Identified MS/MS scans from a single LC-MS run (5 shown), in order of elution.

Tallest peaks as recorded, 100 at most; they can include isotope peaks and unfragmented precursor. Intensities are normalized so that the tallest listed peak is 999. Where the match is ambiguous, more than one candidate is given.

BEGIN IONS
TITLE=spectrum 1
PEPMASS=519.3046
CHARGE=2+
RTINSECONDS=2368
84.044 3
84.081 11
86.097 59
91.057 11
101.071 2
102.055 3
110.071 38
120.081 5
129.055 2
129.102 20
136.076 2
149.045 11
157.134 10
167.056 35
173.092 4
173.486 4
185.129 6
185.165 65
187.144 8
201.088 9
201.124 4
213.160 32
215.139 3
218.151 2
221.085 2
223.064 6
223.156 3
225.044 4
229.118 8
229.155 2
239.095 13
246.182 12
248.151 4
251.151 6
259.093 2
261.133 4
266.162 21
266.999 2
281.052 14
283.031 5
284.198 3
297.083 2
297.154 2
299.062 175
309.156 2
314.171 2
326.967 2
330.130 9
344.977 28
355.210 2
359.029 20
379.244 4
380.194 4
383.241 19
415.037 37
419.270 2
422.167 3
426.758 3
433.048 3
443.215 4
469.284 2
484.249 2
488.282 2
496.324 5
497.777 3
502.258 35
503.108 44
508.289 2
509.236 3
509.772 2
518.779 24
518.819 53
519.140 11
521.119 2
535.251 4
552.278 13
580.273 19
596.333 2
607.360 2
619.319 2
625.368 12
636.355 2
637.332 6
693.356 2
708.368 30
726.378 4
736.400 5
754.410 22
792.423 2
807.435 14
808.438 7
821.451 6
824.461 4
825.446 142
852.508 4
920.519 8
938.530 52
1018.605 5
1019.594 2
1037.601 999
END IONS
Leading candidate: VLAEELHKV (confident)
Modified residues: none; Chemical formula: C47H80N12O14; Mass error: +2.8 ppm; Bonds covered: 8 of 8
Fragment assignments: 84.044 = imm. E-H2O | 84.081 = imm. K-NH3 | 86.097 = imm. L/I | 102.055 = imm. E | 110.071 = imm. H | 185.165 = a2 | 213.160 = b2 | 229.155 = y2-NH3 | 246.182 = y2 | 284.198 = b3 | 314.171 = int. LAE | 330.130 = int. AEE | 379.244 = int. LHK | 380.194 = int. ELH | 383.241 = y3 | 443.215 = int. LAEE | 496.324 = y4 | 508.289 = int. ELHK | 509.236 = int. EELH | 607.360 = y5-H2O | 625.368 = y5 | 736.400 = y6-H2O | 754.410 = y6 | 792.423 = b7 | 807.435 = y7-H2O | 808.438 = y7-H2O 13C | 825.446 = y7 | 920.519 = b8 | 938.530 = y8 | 1037.601 = precursor

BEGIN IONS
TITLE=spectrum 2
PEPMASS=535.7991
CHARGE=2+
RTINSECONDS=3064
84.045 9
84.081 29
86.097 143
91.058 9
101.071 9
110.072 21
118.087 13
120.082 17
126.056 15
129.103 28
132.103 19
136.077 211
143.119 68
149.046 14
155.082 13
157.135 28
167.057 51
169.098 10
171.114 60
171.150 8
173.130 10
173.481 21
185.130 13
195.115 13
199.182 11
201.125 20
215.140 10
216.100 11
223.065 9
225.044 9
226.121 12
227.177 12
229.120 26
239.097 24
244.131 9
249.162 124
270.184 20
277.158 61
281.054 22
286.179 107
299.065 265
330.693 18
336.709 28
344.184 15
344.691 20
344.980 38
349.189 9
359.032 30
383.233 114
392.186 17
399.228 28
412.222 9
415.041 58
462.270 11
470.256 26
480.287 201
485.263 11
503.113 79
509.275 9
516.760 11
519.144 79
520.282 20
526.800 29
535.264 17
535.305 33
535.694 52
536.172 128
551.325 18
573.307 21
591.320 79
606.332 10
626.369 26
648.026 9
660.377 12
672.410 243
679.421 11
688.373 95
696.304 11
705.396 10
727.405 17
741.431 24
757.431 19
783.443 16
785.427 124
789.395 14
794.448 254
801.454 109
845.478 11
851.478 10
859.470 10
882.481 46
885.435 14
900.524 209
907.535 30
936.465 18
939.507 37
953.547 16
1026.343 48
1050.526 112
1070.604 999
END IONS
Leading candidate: YLDKAPPPGL (confident)
Modified residues: none; Chemical formula: C51H79N11O14; Mass error: +2.7 ppm; Bonds covered: 9 of 9
Fragment assignments: 84.081 = imm. K-NH3 | 86.097 = imm. L/I | 132.103 = y1 | 136.077 = imm. Y | 171.114 = y2-H2O | 249.162 = a2 | 277.158 = b2 | 286.179 = y3 | 344.691 = b6^2 | 349.189 = int. PPPG | 383.233 = y4 | 392.186 = b3 | 412.222 = int. DKAP | 470.256 = b9^2 | 480.287 = y5 | 520.282 = b4 | 526.800 = precursor-H2O^2 | 551.325 = y6 | 573.307 = b5-H2O | 591.320 = b5 | 660.377 = a6 | 679.421 = y7 | 688.373 = b6 | 757.431 = a7 | 785.427 = b7 | 794.448 = y8 | 882.481 = b8 | 907.535 = y9 | 939.507 = b9 | 1070.604 = precursor

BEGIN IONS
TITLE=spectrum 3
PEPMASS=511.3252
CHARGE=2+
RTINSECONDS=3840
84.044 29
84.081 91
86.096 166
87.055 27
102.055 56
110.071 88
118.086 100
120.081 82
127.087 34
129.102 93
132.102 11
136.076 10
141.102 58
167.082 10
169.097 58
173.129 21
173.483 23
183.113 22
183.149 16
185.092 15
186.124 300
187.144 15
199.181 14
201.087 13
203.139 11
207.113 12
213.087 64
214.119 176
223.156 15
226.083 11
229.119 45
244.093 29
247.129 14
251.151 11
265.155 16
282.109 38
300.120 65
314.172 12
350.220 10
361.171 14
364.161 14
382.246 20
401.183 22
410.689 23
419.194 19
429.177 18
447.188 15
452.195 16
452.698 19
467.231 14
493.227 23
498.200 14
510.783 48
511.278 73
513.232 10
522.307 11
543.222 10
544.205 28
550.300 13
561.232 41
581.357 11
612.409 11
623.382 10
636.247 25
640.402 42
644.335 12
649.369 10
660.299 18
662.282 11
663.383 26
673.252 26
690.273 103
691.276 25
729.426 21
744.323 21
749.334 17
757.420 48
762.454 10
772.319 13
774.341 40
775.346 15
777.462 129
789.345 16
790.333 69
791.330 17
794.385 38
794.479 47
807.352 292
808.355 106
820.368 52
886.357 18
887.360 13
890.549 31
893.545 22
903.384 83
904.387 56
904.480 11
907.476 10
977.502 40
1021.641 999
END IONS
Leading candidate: KVAELVHIL (probable)
Modified residues: none; Chemical formula: C48H84N12O12; Mass error: +2.6 ppm; Bonds covered: 5 of 8
Fragment assignments: 84.044 = imm. E-H2O | 84.081 = imm. K-NH3 | 86.096 = imm. L/I | 102.055 = imm. E | 110.071 = imm. H | 132.102 = y1 | 382.246 = y3 | 612.409 = a6 | 623.382 = b6-NH3 | 640.402 = b6 | 777.462 = b7 | 794.479 = y7 | 890.549 = b8 | 893.545 = y8 | 1021.641 = precursor
Probably mixed in: NVPDSFNEV, charge 2, m/z 510.74; its peaks: 118.086 = y1 | 214.119 = b2 | 247.129 = y2 | 361.171 = y3 | 513.232 = b5 | 660.299 = b6 | 774.341 = b7 | 807.352 = y7 | 903.384 = b8

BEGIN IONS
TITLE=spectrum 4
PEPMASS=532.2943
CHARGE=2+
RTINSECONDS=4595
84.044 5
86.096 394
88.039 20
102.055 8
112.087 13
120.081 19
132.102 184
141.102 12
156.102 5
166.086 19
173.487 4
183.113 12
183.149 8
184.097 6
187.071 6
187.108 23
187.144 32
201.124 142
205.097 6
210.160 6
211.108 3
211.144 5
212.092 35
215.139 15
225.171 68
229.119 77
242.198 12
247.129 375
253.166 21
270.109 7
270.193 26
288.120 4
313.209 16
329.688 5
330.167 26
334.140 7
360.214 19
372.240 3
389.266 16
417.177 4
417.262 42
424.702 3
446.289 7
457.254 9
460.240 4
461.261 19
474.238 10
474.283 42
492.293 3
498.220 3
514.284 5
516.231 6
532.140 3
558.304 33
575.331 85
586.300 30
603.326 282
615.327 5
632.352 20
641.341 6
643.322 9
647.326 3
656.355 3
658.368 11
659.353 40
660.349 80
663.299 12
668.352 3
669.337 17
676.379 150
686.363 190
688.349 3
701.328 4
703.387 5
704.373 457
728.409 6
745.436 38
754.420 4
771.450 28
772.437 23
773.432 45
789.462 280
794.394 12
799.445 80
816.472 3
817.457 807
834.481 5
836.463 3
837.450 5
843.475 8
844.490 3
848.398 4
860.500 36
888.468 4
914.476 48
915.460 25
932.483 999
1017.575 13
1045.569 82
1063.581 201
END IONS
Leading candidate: RIFGETIDI (confident)
Modified residues: none; Chemical formula: C48H78N12O15; Mass error: +2.9 ppm; Bonds covered: 7 of 8
Fragment assignments: 84.044 = imm. E-H2O | 86.096 = imm. L/I | 88.039 = imm. D | 102.055 = imm. E | 112.087 = imm. R-NH3 | 120.081 = imm. F | 132.102 = y1 | 187.071 = int. GE | 187.144 = int. TI-CO | 205.097 = int. FG | 215.139 = int. TI | 229.119 = y2-H2O | 242.198 = a2 | 247.129 = y2 | 253.166 = b2-NH3 | 270.109 = int. GET-H2O | 270.193 = b2 | 288.120 = int. GET | 330.167 = int. TID | 334.140 = int. FGE | 360.214 = y3 | 389.266 = a3 | 417.262 = b3 | 446.289 = a4 | 457.254 = b4-NH3 | 461.261 = y4 | 474.283 = b4 | 575.331 = a5 | 586.300 = b5-NH3 | 603.326 = b5 | 647.326 = y6 | 676.379 = a6 | 686.363 = b6-H2O | 704.373 = b6 | 789.462 = a7 | 794.394 = y7 | 799.445 = b7-H2O | 817.457 = b7 | 914.476 = b8-H2O | 915.460 = b8-NH3 | 932.483 = b8 | 1063.581 = precursor

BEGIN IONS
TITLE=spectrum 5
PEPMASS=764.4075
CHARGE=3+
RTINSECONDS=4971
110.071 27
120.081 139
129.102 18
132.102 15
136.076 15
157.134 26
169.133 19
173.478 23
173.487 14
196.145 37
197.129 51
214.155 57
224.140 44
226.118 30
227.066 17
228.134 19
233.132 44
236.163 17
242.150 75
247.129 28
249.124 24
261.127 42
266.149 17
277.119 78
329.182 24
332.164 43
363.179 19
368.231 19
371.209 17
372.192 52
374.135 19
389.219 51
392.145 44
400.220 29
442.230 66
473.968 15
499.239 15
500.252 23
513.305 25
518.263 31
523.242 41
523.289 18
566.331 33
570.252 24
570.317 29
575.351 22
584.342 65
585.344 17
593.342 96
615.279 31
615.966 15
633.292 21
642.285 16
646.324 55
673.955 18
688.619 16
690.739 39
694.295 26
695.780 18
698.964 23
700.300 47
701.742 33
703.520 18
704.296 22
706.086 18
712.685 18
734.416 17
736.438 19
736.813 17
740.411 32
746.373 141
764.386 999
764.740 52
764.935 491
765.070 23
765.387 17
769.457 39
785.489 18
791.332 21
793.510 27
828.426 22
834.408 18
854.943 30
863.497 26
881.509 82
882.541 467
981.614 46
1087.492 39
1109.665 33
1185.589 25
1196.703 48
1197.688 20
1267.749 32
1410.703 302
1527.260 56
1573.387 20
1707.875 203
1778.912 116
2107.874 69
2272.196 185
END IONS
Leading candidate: ALASGLAPTVPQTQDTFPQHVL (probable)
Modified residues: none; Chemical formula: C103H163N27O32; Mass error: +2.1 ppm; Bonds covered: 9 of 21
Fragment assignments: 110.071 = imm. H | 120.081 = imm. F | 132.102 = y1 | 157.134 = a2 | 242.150 = int. GLA | 329.182 = int. LASG | 363.179 = int. PQH | 368.231 = y3 | 400.220 = b5 | 513.305 = b6 | 523.289 = int. PTVPQ | 566.331 = b7-H2O | 570.252 = int. PQTQD | 584.342 = b7 | 585.344 = b7 13C | 593.342 = y5 | 740.411 = y6 | 863.497 = b10-H2O | 881.509 = b10 | 1185.589 = y10 | 1410.703 = y12 | 1707.875 = y15 | 1778.912 = y16

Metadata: This one is from Homo sapiens. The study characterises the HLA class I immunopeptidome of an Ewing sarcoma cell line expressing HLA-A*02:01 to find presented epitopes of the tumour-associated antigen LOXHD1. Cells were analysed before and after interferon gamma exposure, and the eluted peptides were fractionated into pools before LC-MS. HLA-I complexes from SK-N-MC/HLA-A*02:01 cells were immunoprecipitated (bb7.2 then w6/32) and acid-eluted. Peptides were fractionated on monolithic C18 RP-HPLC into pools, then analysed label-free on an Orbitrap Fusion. The sample: run type: fraction series; strain: SK-N-MC expressing HLA-A*02:01; material: cells; health: Ewing sarcoma; treatment: untreated; extract: HLA class I peptides (bb7.2 immunoprecipitation); fraction: 7. No protease digestion was performed before the peptides were measured. Data acquired on Orbitrap Fusion.